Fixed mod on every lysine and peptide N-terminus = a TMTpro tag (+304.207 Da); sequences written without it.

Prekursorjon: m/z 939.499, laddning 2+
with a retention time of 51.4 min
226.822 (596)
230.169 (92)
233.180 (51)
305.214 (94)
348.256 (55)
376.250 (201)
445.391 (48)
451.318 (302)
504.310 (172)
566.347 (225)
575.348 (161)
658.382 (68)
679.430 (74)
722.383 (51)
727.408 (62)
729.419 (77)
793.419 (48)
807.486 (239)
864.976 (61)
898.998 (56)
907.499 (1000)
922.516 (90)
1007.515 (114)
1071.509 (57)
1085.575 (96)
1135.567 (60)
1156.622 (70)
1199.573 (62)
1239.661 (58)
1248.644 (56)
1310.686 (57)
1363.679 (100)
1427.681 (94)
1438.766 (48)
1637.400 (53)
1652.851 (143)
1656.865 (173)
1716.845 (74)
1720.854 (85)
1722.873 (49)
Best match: AQAM(+15.99)AYDQIDK
Reliability: very high, 98%
Also possible: none
Modifications: oxidation on M4; Calculated monoisotopic mass: 1876.9850 Da; Intensity explained: 69%; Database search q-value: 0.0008; From protein: Elongation factor Tu (tuf, Q6MJ00); Position in protein: 42-52; Organism: Bdellovibrio bacteriovorus
Peak annotations: {"precursor-64^2": 907.499, "y1": 451.318, "y4": 807.486, "y2": 566.347, "b1": 376.250, "b2": 504.310, "b3": 575.348, "b7-64": 1007.515, "b10-64": 1363.679, "y6": 1085.575, "b10": 1427.681, "whole tag": 305.214, "y5": 922.516, "b5-64": 729.419, "y3": 679.430, "y7": 1156.622, "b4-64": 658.382, "b8": 1199.573, "b8-64": 1135.567, "y8-64": 1239.661, "b7": 1071.509, "y9-64": 1310.686, "a1": 348.256, "b4": 722.383, "b5": 793.419}

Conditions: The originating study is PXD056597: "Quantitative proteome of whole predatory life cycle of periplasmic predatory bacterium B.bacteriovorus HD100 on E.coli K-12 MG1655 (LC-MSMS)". Source organism: Bdellovibrio bacteriovorus HD100. Conditions of this sample: strain: HD100 and K-12 MG1655; material: cell pellet; genotype: wild type; medium: Ca/HEPES buffer. Enzymatic digestion was performed using trypsin. Which instrument? Orbitrap Fusion Lumos.